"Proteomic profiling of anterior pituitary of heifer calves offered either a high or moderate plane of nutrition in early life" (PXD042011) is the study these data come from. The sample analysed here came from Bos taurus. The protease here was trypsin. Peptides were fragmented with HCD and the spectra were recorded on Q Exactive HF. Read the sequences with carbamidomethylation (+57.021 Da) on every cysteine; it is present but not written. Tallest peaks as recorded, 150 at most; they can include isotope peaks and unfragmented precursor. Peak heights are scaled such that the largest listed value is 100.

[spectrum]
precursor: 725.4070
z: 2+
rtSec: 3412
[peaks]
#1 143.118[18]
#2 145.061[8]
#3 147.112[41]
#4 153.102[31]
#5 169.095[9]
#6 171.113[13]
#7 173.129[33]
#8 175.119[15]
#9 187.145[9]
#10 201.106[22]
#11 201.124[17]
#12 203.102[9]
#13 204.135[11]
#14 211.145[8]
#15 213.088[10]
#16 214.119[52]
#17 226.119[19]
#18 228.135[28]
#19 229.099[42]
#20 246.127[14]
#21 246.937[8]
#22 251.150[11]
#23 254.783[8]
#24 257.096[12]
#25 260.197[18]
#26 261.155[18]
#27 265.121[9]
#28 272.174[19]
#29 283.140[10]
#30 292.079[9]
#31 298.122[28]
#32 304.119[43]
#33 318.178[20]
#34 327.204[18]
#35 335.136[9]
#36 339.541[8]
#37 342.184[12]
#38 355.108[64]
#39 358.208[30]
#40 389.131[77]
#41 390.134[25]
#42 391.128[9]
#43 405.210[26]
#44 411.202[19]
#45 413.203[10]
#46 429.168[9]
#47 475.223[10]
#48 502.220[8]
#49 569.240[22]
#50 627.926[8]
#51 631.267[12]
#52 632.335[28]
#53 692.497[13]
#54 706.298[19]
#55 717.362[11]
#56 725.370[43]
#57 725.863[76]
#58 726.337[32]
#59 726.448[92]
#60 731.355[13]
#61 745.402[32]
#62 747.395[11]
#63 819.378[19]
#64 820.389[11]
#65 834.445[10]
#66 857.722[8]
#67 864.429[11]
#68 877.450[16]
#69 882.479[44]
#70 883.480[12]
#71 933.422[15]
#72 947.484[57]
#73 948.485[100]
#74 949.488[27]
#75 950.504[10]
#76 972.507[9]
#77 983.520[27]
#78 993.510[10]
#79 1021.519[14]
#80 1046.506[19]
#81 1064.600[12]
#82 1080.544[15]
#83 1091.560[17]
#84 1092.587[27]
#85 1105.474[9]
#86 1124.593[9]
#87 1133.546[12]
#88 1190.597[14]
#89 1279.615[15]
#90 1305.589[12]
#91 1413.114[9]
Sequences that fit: {"VNLLQEHLQDLK": "fairly confident, 90%"}
Modified residues: none
Chemical formula: C64H108N18O20
Precursor mass error: +0.5 ppm
From protein: Niban apoptosis regulator 1 (NIBAN1, F1N2F1)
Stretches of unproven order: V1-N2, L4-Q5, E6-H7, L8-D10
Fragment ions:
y1+ 147.11
b2+ 214.12
y2+ 260.20
b3+ 327.20
b7+ 834.45
y7+ 882.48
y7+ M+1 883.48
y8-NH3+ 993.51